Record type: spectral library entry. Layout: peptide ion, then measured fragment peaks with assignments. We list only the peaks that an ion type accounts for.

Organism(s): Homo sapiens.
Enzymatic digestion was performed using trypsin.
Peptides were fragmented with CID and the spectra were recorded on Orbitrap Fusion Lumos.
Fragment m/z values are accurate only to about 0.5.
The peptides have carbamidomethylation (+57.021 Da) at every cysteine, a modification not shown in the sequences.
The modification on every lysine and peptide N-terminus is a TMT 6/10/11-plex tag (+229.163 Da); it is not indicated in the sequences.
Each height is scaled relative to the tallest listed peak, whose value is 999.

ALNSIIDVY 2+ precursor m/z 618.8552
528.37 999 b3
529.44 22 b3 isotope
609.97 24 p-H2O^2
728.40 67 b5
729.37 12 b5 isotope
841.55 55 b6
956.74 201 b7
Estimated probability: 99%

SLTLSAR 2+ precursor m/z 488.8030
158.09 112 y1-NH3
175.08 315 y1
229.14 53 y2-NH3
289.31 41 a1
317.17 83 b1
333.19 37 y3
402.28 65 a2
412.35 45 b2-H2O
430.29 137 b2
446.31 62 y4
479.83 999 p-H2O^2
513.38 41 b3-H2O
531.30 223 b3
547.40 111 y5
616.38 44 a4
626.46 104 b4-H2O
644.38 327 b4
645.21 36 b4 isotope
660.31 203 y6
731.50 490 b5
784.52 176 b6-H2O
802.42 454 b6
Estimated probability: 99%

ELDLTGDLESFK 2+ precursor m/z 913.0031
331.14 74 a1
359.19 142 b1
376.22 165 y1
472.20 106 b2
523.37 134 y2
587.24 999 b3
610.26 350 y3
700.33 287 b4
739.38 156 y4
801.43 176 b5
835.47 111 y5-NH3
852.51 744 y5
853.65 124 y5 isotope
903.93 248 p-H2O^2
967.61 100 y6
973.54 634 b7
974.55 123 b7 isotope
1024.53 308 y7
1125.62 447 y8
1215.80 370 b9
1238.84 847 y9
1353.69 158 y10
1431.69 61 b11-H2O
1466.74 113 y11
Estimated probability: 99%